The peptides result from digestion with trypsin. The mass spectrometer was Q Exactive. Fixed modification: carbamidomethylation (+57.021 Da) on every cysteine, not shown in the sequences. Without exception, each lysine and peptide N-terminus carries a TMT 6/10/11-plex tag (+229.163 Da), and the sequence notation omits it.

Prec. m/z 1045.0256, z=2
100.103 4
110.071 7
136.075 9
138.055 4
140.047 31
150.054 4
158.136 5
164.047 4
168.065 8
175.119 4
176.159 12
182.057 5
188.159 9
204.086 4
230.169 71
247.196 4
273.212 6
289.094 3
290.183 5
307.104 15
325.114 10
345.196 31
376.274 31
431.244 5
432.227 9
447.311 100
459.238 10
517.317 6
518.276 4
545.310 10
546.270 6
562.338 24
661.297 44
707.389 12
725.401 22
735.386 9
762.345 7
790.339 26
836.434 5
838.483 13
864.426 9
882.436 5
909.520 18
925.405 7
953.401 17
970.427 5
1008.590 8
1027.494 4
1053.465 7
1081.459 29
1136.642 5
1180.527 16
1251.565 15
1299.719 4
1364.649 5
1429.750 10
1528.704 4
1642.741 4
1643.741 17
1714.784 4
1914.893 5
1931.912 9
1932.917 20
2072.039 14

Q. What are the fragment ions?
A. y1 376.274; y2 447.311; y3 562.338; y4 725.401; y5 838.483; y6 909.520; y7 1008.590; y8 1136.642; y9 1299.719; b1 345.196; b2 459.238; b3 546.270; b4 661.297; b5 790.339; b6 953.401; b7 1081.459; b8 1180.527; b9 1251.565; b10 1364.649; b12 1642.741; y3-NH3 545.310; y4-H2O 707.389; a2 431.244; a3 518.276; a5 762.345; a6 925.405; a7 1053.465; immonium Y 136.075; tag ion 230.169

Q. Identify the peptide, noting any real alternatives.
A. DNSDEYQVALYDAK, confident